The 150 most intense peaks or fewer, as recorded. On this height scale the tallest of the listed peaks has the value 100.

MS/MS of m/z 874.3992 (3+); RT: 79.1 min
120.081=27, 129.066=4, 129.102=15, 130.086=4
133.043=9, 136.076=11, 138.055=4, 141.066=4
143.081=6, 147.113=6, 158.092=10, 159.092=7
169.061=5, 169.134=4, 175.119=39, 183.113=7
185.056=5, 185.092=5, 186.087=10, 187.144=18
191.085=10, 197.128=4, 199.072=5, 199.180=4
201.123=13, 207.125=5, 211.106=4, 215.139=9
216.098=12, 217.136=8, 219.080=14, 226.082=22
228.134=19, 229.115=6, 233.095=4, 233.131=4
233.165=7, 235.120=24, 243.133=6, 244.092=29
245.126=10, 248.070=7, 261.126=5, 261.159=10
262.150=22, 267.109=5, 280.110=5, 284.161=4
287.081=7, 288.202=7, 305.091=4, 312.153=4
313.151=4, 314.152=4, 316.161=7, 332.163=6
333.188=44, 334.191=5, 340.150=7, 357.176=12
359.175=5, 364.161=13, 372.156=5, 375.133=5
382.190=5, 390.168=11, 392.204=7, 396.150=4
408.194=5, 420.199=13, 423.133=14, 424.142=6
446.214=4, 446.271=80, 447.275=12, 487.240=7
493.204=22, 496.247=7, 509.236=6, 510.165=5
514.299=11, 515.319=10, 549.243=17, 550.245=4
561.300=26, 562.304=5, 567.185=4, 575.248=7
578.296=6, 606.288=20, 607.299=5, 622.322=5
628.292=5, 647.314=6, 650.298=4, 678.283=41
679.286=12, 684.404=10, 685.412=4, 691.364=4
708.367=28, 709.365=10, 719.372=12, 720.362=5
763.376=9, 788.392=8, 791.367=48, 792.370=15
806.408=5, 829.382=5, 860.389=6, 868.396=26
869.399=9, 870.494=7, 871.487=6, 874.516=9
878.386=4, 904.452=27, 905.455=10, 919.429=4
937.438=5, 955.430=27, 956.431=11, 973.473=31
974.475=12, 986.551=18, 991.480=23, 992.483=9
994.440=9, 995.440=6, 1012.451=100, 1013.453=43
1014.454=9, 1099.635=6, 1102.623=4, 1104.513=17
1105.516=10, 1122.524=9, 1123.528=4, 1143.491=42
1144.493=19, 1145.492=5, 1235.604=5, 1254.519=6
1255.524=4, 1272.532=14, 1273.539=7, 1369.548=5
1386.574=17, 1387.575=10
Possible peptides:
  ANPHEEIISMLNEMGSC[Carbamidomethyl]FDIASR (secure)
Formula: C109H173N31O38S3 | Monoisotopic mass: 2620.1720 Da | Error: +1.4 ppm | Explained intensity: 78% | Cleavages seen: 20 of 22 | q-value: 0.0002 | Species: Treponema denticola | Order not fixed by the main ion series: A1-N2, P3-H4
Assignments: 120.081 (imm F); 133.043 (imm C(cam)); 158.092 (a2); 169.061 (b2-NH3); 175.119 (y1); 183.113 (internal IS-H2O); 186.087 (b2); 191.085 (internal SM-CO); 201.123 (internal IS); 207.125 (internal PH-CO); 215.139 (internal EI-CO); 216.098 (internal NE-CO); 219.080 (internal SM); 226.082 (internal NE-H2O); 228.134 (internal LN); 235.120 (internal PH); 243.133 (internal EI); 244.092 (internal NE); 245.126 (y2-NH3); 248.070 (internal SC[Carbamidomethyl]); 262.150 (y2); 267.109 (internal HE); 287.081 (internal GSC[Carbamidomethyl]-H2O); 305.091 (internal GSC[Carbamidomethyl]); 314.152 (internal ISM-H2O); 316.161 (y3-NH3); 332.163 (internal ISM); 333.188 (y3); 334.191 (y3 13C); 357.176 (internal LNE); 359.175 (internal MLN); 364.161 (internal PHE); 375.133 (internal NEM); 392.204 (a4); 396.150 (internal HEE); 420.199 (b4); 423.133 (internal C[Carbamidomethyl]FD); 446.271 (y4); 447.275 (y4 13C); 487.240 (b9-H2O++); 493.204 (internal PHEE); 496.247 (b9++); 509.236 (internal HEEI); 510.165 (internal SC[Carbamidomethyl]FD); 549.243 (b5); 550.245 (b5 13C); 561.300 (y5); 562.304 (y5 13C); 606.288 (internal PHEEI); 678.283 (b6); 679.286 (b6 13C); 708.367 (y6); 709.365 (y6 13C); 719.372 (internal PHEEII); 763.376 (a7); 791.367 (b7); 792.370 (b7 13C); 868.396 (y7); 869.399 (y7 13C); 904.452 (b8); 905.455 (b8 13C); 955.430 (y8); 956.431 (y8 13C); 973.473 (b9-H2O); 974.475 (b9-H2O 13C); 991.480 (b9); 992.483 (b9 13C); 994.440 (y9-H2O); 995.440 (y9-H2O 13C); 1012.451 (y9); 1013.453 (y9 13C); 1014.454 (y9 13C2); 1104.513 (b10-H2O); 1105.516 (b10-H2O 13C); 1122.524 (b10); 1123.528 (b10 13C); 1143.491 (y10); 1144.493 (y10 13C); 1145.492 (y10 13C2); 1235.604 (b11); 1254.519 (y11-H2O); 1255.524 (y11-H2O 13C); 1272.532 (y11); 1273.539 (y11 13C); 1369.548 (y12-NH3); 1386.574 (y12); 1387.575 (y12 13C)

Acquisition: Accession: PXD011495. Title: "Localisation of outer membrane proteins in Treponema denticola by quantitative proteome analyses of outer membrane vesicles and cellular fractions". Taxon: Treponema denticola ATCC 35405. Sample conditions: strain: ATCC 35405. Digestion enzyme: trypsin. Spectra were acquired on Q Exactive.